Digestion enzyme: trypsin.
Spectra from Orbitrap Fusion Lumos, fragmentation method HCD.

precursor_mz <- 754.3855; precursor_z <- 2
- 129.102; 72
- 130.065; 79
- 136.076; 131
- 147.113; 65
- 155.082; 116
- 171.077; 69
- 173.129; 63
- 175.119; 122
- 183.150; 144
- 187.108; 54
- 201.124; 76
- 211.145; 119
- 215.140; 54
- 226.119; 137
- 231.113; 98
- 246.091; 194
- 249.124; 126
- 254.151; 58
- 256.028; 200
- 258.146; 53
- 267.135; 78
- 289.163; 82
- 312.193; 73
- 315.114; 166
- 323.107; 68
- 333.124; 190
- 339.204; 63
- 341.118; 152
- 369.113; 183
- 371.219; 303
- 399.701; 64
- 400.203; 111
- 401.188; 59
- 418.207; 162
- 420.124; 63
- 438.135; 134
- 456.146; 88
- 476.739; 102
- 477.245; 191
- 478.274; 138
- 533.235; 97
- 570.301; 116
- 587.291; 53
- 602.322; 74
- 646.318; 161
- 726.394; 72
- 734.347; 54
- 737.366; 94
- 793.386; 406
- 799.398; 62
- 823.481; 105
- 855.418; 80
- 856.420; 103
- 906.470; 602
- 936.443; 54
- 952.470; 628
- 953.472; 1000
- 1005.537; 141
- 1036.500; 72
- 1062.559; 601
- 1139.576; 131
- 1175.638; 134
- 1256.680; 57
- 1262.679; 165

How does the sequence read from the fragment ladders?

The precursor appears at m/z 754.3855 with charge 2+; its neutral mass is 1506.756 Da.

y ladder (C-terminus first), start = water + proton (19.018):
y1 175.119: +156.101 = R
y2 289.163: +114.044 = N
y3 418.207: +129.044 = E
y4 533.235: +115.028 = D
y5 646.318: +113.083 = L/I
y6 793.386: +147.068 = F
y7 906.470: +113.084 = L/I
y8 1005.537: +99.067 = V
y9 1062.559: +57.022 = G
y10 1175.638: +113.079 = L/I
y11 1262.679: +87.041 = S
The gap from the last y ion to the whole peptide (MH+) is 245.08, which corresponds to a gap that may be M + N (this step gives no order)

b ions, from the N-terminus, starting at a proton (1.007):
b2 246.091: +245.084 = a gap that may be M + N (this step gives no order)
b3 333.124: +87.033 = S

Combined: <245.084>SLGVLFLDENR. These steps give only the mass of each gap. Mass does not tell L from I, so L stands for either.

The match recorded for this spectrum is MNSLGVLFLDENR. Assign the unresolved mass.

MN accounts for the 245.084 gap (calc. 245.083).
Its calculated mass is 1506.750 Da, and the precursor gives 1506.756.

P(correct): 0.99
Fragment annotation:
y1+: 175.119
y2+: 289.163
y3+: 418.207
y4+: 533.235
y5+: 646.318
y6+: 793.386
y7+: 906.470
y8+: 1005.537
y9+: 1062.559
y10+: 1175.638
y11+: 1262.679
b2+: 246.091
b3+: 333.124
b3-H2O+: 315.114
int SLG: 258.146